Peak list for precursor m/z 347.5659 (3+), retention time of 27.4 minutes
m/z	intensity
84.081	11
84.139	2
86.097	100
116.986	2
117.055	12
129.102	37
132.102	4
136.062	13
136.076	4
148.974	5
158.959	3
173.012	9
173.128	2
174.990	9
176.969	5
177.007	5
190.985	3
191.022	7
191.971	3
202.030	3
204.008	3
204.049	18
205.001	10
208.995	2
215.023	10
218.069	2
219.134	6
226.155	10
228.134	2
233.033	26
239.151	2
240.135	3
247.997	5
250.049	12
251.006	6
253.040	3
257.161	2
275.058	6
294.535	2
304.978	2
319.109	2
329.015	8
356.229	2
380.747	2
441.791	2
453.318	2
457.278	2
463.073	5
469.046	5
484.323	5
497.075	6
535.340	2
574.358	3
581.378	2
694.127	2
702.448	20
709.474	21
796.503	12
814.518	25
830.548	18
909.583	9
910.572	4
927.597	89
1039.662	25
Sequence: IPKKVQKSL (very high)
Modifications: none | Chemical formula: C48H89N13O12 | Theoretical neutral mass: 1039.6754 Da | Bonds covered: 6 of 8 | Source protein: Transmembrane protein 214 (TMEM214, Q6NUQ4)
Ions assigned:
| m/z | ion |
|---|---|
| 84.08 | imm. K-NH3 |
| 86.10 | imm. L/I |
| 132.10 | y1 |
| 219.13 | y2 |
| 356.23 | internal KVQ |
| 453.32 | internal PKKV |
| 457.28 | y4-H2O |
| 484.32 | internal KKVQ |
| 574.36 | y5 |
| 581.38 | internal PKKVQ |
| 702.45 | y6 |
| 709.47 | internal PKKVQK |
| 830.55 | y7 |
| 909.58 | b8 |
| 910.57 | y8-NH3 |
| 927.60 | y8 |

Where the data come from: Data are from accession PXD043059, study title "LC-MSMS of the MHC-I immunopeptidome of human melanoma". This sample is of Homo sapiens origin. Sample details: extract: MHC class I immunoprecipitated peptides. Enzyme field: none; sample not digested. The instrument in this experiment was orbitrap.